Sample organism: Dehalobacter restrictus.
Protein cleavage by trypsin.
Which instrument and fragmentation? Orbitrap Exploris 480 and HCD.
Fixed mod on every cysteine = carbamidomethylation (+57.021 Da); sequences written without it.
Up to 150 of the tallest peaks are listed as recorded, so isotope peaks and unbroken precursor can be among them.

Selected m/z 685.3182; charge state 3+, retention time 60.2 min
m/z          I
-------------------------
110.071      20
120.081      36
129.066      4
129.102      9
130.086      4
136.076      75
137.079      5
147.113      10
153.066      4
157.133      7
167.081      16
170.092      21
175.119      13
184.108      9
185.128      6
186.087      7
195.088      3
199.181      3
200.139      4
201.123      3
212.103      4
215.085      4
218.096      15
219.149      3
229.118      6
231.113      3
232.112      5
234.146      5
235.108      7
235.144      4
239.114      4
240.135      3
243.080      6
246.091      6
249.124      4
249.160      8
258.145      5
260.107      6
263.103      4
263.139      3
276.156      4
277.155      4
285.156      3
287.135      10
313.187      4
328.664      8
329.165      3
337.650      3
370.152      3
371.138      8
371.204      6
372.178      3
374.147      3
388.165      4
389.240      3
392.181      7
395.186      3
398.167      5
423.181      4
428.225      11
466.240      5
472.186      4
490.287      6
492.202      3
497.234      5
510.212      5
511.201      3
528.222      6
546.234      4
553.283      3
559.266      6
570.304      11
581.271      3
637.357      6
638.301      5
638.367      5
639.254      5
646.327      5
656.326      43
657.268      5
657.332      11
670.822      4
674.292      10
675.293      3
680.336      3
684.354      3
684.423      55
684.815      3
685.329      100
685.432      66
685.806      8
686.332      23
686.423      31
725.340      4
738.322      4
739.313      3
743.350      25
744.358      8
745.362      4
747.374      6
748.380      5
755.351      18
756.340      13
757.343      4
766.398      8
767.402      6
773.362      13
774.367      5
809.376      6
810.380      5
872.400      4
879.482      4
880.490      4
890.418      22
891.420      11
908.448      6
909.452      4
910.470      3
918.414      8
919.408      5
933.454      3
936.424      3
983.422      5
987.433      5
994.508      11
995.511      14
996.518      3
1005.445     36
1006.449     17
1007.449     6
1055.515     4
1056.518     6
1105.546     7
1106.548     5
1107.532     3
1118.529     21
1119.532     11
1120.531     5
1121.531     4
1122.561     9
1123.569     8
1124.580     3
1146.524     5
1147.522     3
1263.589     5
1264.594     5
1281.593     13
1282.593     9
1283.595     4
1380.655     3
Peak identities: 147.11 y1 +K; 234.15 y2 +S; 371.20 y3 +H; 428.23 y4 +G; 559.27 y5 +M; 328.66 y6++ +P; 743.35 y7 +S; 372.18 y7++; 890.42 y8 +F; 1005.45 y9 +D; 1118.53 y10 +L; 1281.59 y11 +Y; 1380.66 y12 +V; 260.11 b2 +QM; 388.17 b3 +Q; 546.23 b5 +TG; 674.29 b6 +Q; 773.36 b7 +V; 936.42 b8 +Y; 129.10 y1-H2O; 130.09 y1-NH3; 725.34 y7-H2O; 987.43 y9-H2O; 1263.59 y11-H2O; 243.08 b2-NH3; 370.15 b3-H2O; 371.14 b3-NH3; 472.19 b4-NH3; 528.22 b5-H2O; 657.27 b6-NH3; 755.35 b7-H2O; 756.34 b7-NH3; 918.41 b8-H2O; 1146.52 b10-H2O; 232.11 a2; 745.36 a7; 186.09 int. GQ; 195.09 int. GH; 201.12 int. LD-CO; 229.12 int. LD; 235.11 int. FS; 235.14 int. VY-CO; 249.16 int. YL-CO; 263.10 int. DF; 263.14 int. VY; 277.16 int. YL; 285.16 int. GQV; 287.14 int. QTG; 392.18 int. YLD; 423.18 int. PMGH; 510.21 int. PMGHS; 110.07 Imm-H; 120.08 Imm-F; 136.08 Imm-Y; 137.08 Imm-Y M+1; 329.17 y6++ M+1; 675.29 b6 M+1; 744.36 y7 M+1; 757.34 b7-NH3 M+1; 774.37 b7 M+1; 891.42 y8 M+1; 1006.45 y9 M+1; 1007.45 y9 M+2; 1119.53 y10 M+1; 1120.53 y10 M+2; 1121.53 y10 M+3; 1147.52 b10-H2O M+1; 1264.59 y11-H2O M+1; 1282.59 y11 M+1; 1283.60 y11 M+2
Call: QMQTGQVYLDFSPMGHSK, probability 0.99
Mods: none
Formula: C89H136N24O28S2
Precursor mass error: -3.4 ppm
Intensity explained: 47%
Bonds covered: 15 of 17
Protein match: L-aspartate oxidase (nadB, A0A857DDT2)
Location: 299-316
Protein's organism: Dehalobacter restrictus
Order not fixed by the main ion series: Q1-M2, T4-G5
Another precursor seems to contribute: NMQDIEFTIEK/2 at m/z 684.33, with 246.09 b2; 276.16 y2; 374.15 b3; 389.24 y3; 490.29 y4; 637.36 y5; 766.40 y6; 879.48 y7; 994.51 y8; 1122.56 y9